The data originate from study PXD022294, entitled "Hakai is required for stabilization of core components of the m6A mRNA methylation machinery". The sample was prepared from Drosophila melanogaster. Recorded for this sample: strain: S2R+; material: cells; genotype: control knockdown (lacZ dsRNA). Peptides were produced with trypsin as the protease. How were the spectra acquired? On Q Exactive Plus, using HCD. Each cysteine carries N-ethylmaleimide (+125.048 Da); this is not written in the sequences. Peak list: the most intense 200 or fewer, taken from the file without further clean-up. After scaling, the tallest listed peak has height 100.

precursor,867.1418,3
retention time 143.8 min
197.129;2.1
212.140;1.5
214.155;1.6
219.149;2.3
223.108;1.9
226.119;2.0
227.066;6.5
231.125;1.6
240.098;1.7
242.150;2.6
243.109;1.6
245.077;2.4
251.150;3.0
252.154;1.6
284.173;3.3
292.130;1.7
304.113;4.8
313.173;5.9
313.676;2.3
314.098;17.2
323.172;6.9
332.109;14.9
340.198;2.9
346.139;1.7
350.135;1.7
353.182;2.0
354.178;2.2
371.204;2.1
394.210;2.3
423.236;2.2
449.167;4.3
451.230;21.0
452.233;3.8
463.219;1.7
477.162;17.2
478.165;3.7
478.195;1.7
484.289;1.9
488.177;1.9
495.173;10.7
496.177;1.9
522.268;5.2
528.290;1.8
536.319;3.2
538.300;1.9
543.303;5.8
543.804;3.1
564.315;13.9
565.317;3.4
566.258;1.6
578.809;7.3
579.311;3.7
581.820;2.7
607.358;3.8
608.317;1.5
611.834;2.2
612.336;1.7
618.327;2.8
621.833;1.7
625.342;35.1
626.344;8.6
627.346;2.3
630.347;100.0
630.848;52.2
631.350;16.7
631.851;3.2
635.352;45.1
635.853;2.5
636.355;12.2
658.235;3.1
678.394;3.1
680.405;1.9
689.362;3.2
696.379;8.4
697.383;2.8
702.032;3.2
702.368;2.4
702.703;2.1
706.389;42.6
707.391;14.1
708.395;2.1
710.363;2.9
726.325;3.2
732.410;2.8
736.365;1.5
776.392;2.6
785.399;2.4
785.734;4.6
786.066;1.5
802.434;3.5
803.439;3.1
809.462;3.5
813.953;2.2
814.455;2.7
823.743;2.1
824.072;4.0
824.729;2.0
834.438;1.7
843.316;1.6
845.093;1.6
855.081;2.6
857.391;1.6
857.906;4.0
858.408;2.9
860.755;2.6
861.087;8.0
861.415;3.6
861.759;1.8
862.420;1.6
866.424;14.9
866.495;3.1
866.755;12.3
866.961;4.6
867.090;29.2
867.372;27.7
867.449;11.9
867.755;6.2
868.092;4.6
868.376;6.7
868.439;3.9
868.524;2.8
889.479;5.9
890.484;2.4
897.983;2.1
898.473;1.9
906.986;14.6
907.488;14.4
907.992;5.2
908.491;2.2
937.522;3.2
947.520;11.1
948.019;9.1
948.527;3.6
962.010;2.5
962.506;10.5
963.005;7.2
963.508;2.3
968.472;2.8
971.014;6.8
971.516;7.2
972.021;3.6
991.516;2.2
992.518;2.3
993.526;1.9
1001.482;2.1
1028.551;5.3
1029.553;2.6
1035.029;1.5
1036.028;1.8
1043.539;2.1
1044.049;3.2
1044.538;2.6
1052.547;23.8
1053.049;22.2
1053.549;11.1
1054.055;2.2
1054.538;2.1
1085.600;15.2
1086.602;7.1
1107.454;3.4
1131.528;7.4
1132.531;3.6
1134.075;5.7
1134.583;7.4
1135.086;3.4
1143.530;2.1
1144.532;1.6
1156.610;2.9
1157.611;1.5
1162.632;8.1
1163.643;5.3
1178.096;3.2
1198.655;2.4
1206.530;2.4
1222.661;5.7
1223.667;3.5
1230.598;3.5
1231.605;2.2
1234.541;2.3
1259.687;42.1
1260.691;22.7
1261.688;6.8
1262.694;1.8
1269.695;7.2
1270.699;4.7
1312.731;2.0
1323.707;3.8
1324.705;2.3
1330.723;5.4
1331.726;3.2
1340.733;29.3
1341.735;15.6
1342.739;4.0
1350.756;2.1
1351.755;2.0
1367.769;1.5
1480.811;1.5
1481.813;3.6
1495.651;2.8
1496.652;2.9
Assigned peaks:
  214.155 internal QL-CO
  226.119 internal PQ
  242.150 internal QL
  313.173 y5++
  313.676 y5++ iso1
  323.172 internal PPQ
  354.178 internal PQQ
  394.210 b4
  451.230 internal PPQQ
  452.233 internal PPQQ iso1
  522.268 b5
  528.290 y4
  538.300 internal PQQLA
  564.315 internal PPQQL
  565.317 internal PPQQL iso1
  581.820 y10++
  607.358 a6
  608.317 y5-NH3
  618.327 b6-NH3
  621.833 y11-NH3++
  625.342 y5
  626.344 y5 iso1
  627.346 y5 iso2
  630.347 y11++
  630.848 y11++ iso1
  631.350 y11++ iso2
  631.851 y11++ iso3
  635.352 b6
  636.355 b6 iso1
  678.394 a7
  689.362 b7-NH3
  696.379 y6
  697.383 y6 iso1
  706.389 b7
  707.391 b7 iso1
  708.395 b7 iso2
  809.462 y7
  937.522 y8
  947.520 y17++
  948.019 y17++ iso1
  948.527 y17++ iso2
  1028.551 b10
  1029.553 b10 iso1
  1156.610 b11
  1157.611 b11 iso1
  1162.632 y10
  1163.643 y10 iso1
  1259.687 y11
  1260.691 y11 iso1
  1261.688 y11 iso2
  1262.694 y11 iso3
  1269.695 b12
  1270.699 b12 iso1
  1312.731 a13
  1323.707 b13-NH3
  1324.705 b13-NH3 iso1
  1330.723 y12
  1331.726 y12 iso1
  1340.733 b13
  1341.735 b13 iso1
  1342.739 b13 iso2
Assignment: APPQQLAPPQQLAPPQQLAPPQQR
Confidence in the match: confident
Alternative assignments: n/a
PTMs: none
Molecular formula: C116H187N35O33
Monoisotopic mass: 2598.4031 Da
Error: +0.2 ppm
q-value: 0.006
Precursor neutral mass: 2598.404 Da
Cleavage: one end was not made by the enzyme